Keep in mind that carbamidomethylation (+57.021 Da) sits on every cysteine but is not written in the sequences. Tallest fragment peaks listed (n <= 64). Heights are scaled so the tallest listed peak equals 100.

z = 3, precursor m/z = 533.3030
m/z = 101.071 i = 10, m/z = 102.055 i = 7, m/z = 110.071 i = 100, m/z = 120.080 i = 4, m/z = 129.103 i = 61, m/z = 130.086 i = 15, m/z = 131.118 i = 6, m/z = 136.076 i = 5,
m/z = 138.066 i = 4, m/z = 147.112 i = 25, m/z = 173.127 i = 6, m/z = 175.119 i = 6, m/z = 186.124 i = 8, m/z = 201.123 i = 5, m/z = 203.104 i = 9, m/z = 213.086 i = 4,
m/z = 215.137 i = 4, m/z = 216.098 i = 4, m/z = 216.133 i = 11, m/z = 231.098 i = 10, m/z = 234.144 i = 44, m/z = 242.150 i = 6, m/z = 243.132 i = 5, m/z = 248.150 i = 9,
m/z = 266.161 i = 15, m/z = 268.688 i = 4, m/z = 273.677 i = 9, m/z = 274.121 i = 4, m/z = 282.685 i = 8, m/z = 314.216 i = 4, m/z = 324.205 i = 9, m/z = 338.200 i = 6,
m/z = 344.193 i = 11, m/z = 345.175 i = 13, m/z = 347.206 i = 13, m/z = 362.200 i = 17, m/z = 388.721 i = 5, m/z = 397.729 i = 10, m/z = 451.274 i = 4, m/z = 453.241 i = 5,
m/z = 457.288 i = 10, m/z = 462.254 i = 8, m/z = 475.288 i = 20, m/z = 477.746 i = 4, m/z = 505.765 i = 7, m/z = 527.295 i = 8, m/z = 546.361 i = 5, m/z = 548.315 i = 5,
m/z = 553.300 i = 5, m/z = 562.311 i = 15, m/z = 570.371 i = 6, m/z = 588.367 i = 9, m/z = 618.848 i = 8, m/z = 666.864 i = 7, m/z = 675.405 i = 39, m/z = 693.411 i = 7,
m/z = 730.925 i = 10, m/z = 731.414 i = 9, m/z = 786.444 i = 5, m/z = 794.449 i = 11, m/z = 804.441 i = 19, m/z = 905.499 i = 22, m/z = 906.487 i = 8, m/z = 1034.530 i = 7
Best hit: HKGKLETESLLQSK (confidence 99%)
Mods: none
Formula: C69H120N20O23
Monoisotopic mass: 1596.8835 Da
Mass error: +2.3 ppm
Matched intensity: 90%
Residues the ladder does not order: G3-K4
Ions assigned:
m/z = 101.071 i = 10 ann = imm Q, m/z = 102.055 i = 7 ann = imm E, m/z = 110.071 i = 100 ann = imm H, m/z = 120.080 i = 4 ann = unknown, m/z = 129.103 i = 61 ann = y1-H2O, m/z = 130.086 i = 15 ann = y1-NH3, m/z = 131.118 i = 6 ann = unknown, m/z = 136.076 i = 5 ann = unknown,
m/z = 138.066 i = 4 ann = unknown, m/z = 147.112 i = 25 ann = y1, m/z = 173.127 i = 6 ann = internal SL-CO, m/z = 175.119 i = 6 ann = unknown, m/z = 186.124 i = 8 ann = internal KG, m/z = 201.123 i = 5 ann = internal SL, m/z = 203.104 i = 9 ann = internal ET-CO, m/z = 213.086 i = 4 ann = internal ET-H2O,
m/z = 215.137 i = 4 ann = internal LE-CO, m/z = 216.098 i = 4 ann = internal QS, m/z = 216.133 i = 11 ann = y2-H2O, m/z = 231.098 i = 10 ann = internal ET, m/z = 234.144 i = 44 ann = y2, m/z = 242.150 i = 6 ann = internal LQ, m/z = 243.132 i = 5 ann = internal LE, m/z = 248.150 i = 9 ann = b2-H2O,
m/z = 266.161 i = 15 ann = b2, m/z = 268.688 i = 4 ann = unknown, m/z = 273.677 i = 9 ann = b5-H2O 2+, m/z = 274.121 i = 4 ann = unknown, m/z = 282.685 i = 8 ann = b5 2+, m/z = 314.216 i = 4 ann = internal KGK, m/z = 324.205 i = 9 ann = unknown, m/z = 338.200 i = 6 ann = y6 2+,
m/z = 344.193 i = 11 ann = y3-H2O, m/z = 345.175 i = 13 ann = y3-NH3, m/z = 347.206 i = 13 ann = b6 2+, m/z = 362.200 i = 17 ann = y3, m/z = 388.721 i = 5 ann = b7-H2O 2+, m/z = 397.729 i = 10 ann = b7 2+, m/z = 451.274 i = 4 ann = b4, m/z = 453.241 i = 5 ann = b8-H2O 2+,
m/z = 457.288 i = 10 ann = unknown, m/z = 462.254 i = 8 ann = b8 2+, m/z = 475.288 i = 20 ann = y4, m/z = 477.746 i = 4 ann = unknown, m/z = 505.765 i = 7 ann = b9 2+, m/z = 527.295 i = 8 ann = precursor-H2O 3+, m/z = 546.361 i = 5 ann = b5-H2O, m/z = 548.315 i = 5 ann = unknown,
m/z = 553.300 i = 5 ann = b10-H2O 2+, m/z = 562.311 i = 15 ann = b10 2+, m/z = 570.371 i = 6 ann = y5-H2O, m/z = 588.367 i = 9 ann = y5, m/z = 618.848 i = 8 ann = b11 2+, m/z = 666.864 i = 7 ann = y12 2+, m/z = 675.405 i = 39 ann = y6, m/z = 693.411 i = 7 ann = b6,
m/z = 730.925 i = 10 ann = y13 2+, m/z = 731.414 i = 9 ann = unknown, m/z = 786.444 i = 5 ann = y7-H2O, m/z = 794.449 i = 11 ann = b7, m/z = 804.441 i = 19 ann = y7, m/z = 905.499 i = 22 ann = y8, m/z = 906.487 i = 8 ann = unknown, m/z = 1034.530 i = 7 ann = y9

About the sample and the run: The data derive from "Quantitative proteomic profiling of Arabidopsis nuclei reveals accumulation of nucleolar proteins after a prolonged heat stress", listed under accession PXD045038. Sample species: Arabidopsis thaliana. The sample: strain: Col-0; material: seedling nuclei; time: 15-day-old seedlings; medium: MS medium with 1% sucrose; extract: nuclear protein extract. The protease here was trypsin. Instrument | Q Exactive Plus.